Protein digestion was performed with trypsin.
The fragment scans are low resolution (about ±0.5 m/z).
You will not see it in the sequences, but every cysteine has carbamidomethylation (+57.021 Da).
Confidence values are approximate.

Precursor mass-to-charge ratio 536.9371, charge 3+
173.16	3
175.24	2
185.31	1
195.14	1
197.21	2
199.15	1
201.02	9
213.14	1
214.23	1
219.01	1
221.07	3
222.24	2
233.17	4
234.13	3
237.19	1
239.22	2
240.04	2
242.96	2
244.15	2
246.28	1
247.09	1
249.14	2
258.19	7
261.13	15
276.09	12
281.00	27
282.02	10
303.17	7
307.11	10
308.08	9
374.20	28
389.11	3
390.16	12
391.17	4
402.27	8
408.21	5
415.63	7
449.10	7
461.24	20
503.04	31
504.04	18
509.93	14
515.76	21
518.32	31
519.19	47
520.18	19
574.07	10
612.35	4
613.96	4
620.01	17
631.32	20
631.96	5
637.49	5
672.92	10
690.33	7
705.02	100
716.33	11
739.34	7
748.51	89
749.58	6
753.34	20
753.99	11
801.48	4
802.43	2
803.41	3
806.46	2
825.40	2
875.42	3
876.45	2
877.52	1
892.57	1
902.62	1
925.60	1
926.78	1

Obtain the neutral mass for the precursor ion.
1607.789 Da = 3 × (m/z − 1.00728).

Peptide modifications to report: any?
Yes (oxidation on M3).

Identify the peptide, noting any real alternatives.
LSM[Oxidation]DMLVLEEEKR (fairly confident, 90%) / LSMDM[Oxidation]LVLEEEKR (doubtful, 5%)

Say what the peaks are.
y11^2	705.02
y12^2	748.51
b9-18^2	515.76
y10^2	631.32
y9^2	574.07
b2	201.02
y6^2	402.27
y5	690.33
y2	303.17
a2	173.16
y6	803.41